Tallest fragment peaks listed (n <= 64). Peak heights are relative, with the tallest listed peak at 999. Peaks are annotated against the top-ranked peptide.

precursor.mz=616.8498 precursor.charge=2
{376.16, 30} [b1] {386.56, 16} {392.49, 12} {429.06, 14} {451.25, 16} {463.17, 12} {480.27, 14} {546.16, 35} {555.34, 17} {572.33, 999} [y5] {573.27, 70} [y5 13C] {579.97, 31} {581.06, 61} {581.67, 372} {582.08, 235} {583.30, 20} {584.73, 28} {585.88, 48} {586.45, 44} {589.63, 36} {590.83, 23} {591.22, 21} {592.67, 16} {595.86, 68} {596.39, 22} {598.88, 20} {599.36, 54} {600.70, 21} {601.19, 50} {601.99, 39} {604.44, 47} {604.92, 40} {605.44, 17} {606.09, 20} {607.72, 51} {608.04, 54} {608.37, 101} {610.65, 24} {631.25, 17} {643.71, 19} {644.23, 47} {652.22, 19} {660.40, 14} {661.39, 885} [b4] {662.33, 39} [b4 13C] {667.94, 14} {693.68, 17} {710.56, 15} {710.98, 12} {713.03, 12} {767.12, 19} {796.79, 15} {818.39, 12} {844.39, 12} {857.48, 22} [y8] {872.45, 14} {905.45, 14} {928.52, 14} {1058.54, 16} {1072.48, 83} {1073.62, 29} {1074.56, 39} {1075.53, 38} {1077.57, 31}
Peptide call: [TMTpro]-AGIDPNSVR 90%
Chemical formula: C46[13C]7H90N14[15N]2O17
Monoisotopic mass: 1231.6845 Da
Matched intensity: 48%
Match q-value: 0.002
Protein's organism: Streptomyces formicae
Observed mass: 1231.685 Da

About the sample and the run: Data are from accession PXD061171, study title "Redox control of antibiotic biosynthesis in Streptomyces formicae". The sample analysed here came from Streptomyces formicae. Sample details: material: whole-cell biomass; medium: SFM agar; time: 5 days growth. The proteins had been digested by trypsin. Acquisition: CID on Orbitrap Eclipse. Fragments were measured at unit resolution, so match them within 0.5 m/z.